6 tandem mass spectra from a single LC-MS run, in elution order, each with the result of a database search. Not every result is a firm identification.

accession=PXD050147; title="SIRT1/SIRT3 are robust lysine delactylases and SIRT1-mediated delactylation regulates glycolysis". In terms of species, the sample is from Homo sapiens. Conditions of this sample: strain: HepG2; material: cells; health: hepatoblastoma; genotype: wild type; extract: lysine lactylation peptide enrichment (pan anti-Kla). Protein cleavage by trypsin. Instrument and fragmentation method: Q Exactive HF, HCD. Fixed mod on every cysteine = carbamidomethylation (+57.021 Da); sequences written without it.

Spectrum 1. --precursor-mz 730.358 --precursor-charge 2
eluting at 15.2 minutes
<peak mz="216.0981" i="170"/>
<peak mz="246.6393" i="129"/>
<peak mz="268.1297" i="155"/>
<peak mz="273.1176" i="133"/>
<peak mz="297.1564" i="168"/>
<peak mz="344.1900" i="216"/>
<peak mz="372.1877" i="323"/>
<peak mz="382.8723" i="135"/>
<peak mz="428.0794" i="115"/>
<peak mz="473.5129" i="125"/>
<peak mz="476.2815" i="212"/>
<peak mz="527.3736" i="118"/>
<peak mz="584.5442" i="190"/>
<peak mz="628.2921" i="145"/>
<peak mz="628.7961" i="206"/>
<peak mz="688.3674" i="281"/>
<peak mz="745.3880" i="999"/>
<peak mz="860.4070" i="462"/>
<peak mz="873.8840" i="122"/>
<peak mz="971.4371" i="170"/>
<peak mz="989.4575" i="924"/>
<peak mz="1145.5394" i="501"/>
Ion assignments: 216.0981 SQ internal, 273.1176 SQG internal, 297.1564 b3-H2O, 344.1900 a4, 372.1877 b4, 476.2815 y3, 628.2921 y11-H2O++, 628.7961 y11-NH3++, 688.3674 y5, 745.3880 y6, 860.4070 y7, 971.4371 y8-H2O, 989.4575 y8, 1145.5394 y10
Peptide call: VSQGVEDGPDTK[+72.0211]R - 90%
Mods: lactylation on K12; Calculated mass: 1458.6951 Da; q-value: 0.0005; Precursor neutral mass: 1458.701 Da

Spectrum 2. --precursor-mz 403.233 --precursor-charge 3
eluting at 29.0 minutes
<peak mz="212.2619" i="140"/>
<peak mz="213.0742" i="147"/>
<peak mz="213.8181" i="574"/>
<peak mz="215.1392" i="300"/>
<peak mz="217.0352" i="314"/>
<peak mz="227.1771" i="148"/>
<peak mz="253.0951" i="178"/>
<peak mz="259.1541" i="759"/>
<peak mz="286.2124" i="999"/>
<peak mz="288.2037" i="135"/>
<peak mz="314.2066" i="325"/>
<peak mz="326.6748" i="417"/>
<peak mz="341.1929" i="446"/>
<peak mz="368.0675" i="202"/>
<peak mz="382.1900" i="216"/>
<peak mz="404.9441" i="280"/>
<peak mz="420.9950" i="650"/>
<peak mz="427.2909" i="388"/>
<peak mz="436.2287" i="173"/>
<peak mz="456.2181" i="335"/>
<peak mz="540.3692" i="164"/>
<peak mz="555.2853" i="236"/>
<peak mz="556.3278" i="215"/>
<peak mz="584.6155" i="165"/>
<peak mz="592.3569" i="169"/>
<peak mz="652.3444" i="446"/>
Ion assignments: 227.1771 LL internal, 253.0951 DH internal, 286.2124 a2, 314.2066 b2, 326.6748 y6++, 341.1929 y3, 382.1900 y7-H2O++, 427.2909 b3, 456.2181 y4, 555.2853 y5, 556.3278 b4, 652.3444 y6
Peptide call: K[+72.0211]LLEPVDHGK - 90%
Mods: lactylation on K1; Calculated mass: 1206.6608 Da; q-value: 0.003; Precursor neutral mass: 1206.677 Da

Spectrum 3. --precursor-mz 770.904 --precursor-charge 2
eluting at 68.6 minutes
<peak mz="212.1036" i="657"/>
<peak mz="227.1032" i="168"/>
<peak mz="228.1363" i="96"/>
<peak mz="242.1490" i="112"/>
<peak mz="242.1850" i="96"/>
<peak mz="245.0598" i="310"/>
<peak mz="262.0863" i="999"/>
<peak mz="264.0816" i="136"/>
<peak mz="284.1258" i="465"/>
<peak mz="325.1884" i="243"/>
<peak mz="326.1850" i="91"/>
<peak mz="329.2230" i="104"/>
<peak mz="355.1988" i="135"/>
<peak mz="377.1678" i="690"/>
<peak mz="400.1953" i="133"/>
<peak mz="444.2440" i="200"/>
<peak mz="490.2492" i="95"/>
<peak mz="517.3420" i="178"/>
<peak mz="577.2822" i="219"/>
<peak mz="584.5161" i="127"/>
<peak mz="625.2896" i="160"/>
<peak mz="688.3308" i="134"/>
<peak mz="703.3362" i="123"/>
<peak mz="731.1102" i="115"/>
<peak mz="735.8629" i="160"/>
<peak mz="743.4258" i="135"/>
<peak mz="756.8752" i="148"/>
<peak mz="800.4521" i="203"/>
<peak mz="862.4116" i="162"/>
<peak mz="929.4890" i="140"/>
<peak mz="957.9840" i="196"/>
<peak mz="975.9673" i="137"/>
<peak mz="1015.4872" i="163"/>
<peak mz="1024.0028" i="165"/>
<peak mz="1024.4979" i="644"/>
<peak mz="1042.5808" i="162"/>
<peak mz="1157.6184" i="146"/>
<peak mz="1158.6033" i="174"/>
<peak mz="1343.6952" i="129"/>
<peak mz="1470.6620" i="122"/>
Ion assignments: 242.1850 y2-H2O, 284.1258 b3, 517.3420 y4, 688.3308 b13-H2O++, 743.4258 y6, 800.4521 y7, 929.4890 y8, 1042.5808 y9, 1157.6184 y10
Peptide call: GPEVDIEGPEGK[+72.0211]LK at M+1 - 55%; else GPEVDIEGPEGKLK[+72.0211] at M+1 - 15%; else something else - 30%
Localization is not certain.
Precursor neutral mass: 1539.793 Da (M+1 peak)

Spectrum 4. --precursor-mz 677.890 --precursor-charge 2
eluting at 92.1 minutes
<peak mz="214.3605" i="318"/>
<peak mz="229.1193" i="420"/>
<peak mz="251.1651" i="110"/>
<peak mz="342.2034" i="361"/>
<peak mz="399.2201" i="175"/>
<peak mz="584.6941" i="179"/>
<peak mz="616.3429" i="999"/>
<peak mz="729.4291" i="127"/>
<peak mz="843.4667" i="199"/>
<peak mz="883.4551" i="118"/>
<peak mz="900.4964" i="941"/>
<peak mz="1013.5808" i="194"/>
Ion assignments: 229.1193 b2, 342.2034 b3, 616.3429 y5, 729.4291 y6, 843.4667 y7, 900.4964 y8, 1013.5808 y9
Peptide call: LDLLGNLPGSK[+72.0211]R - 85%; else something else - 15%
Mods: lactylation on K11; Calculated mass: 1353.7616 Da; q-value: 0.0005; Precursor neutral mass: 1353.765 Da

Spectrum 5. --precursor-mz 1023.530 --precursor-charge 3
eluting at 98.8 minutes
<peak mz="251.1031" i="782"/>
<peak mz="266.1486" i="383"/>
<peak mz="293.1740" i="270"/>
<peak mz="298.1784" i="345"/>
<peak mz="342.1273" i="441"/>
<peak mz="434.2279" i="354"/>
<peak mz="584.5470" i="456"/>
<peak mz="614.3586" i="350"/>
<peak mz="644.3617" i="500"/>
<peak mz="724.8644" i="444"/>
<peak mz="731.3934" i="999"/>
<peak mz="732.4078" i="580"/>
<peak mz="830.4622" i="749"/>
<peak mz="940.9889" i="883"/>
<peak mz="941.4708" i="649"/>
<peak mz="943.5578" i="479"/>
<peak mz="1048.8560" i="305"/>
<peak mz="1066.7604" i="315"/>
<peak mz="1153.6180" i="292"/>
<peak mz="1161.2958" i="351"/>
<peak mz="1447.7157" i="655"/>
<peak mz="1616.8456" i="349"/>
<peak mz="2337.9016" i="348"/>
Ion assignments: 251.1031 a2, 266.1486 PPA internal, 298.1784 PK[+72.0211] internal, 342.1273 PDE internal, 434.2279 y4, 644.3617 y6, 731.3934 y7, 830.4622 y8, 940.9889 y18++, 1153.6180 y22++
Peptide call: DYDPK[+72.0211]ASKPLPPAPAPDEYLVSPITGEK at M+1 - 35%; else something else - 65%
Precursor neutral mass: 3067.568 Da (M+1 peak)

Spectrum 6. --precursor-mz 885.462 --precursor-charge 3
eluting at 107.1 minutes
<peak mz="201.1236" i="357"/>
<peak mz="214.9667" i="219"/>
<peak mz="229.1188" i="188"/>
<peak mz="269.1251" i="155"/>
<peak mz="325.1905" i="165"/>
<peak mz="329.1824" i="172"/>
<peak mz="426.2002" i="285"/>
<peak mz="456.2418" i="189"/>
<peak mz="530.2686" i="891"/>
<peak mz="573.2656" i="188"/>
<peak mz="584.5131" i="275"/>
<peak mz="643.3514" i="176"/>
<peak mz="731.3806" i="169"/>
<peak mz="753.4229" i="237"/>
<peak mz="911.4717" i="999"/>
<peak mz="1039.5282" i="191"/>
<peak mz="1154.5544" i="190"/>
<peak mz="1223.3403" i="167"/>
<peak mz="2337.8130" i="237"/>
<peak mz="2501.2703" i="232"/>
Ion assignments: 201.1236 a2, 229.1188 b2, 269.1251 PGN internal, 329.1824 QK[+72.0211] internal, 426.2002 b4-H2O, 456.2418 y9++, 530.2686 y5, 573.2656 b5-H2O, 643.3514 y6, 911.4717 y9, 1039.5282 y10, 1154.5544 y11
Peptide call: DINTFLGTPVQK[+72.0211]LDQPGNLPGSNR at M+1 - 40%; else something else - 60%
Precursor neutral mass: 2653.364 Da (M+1 peak)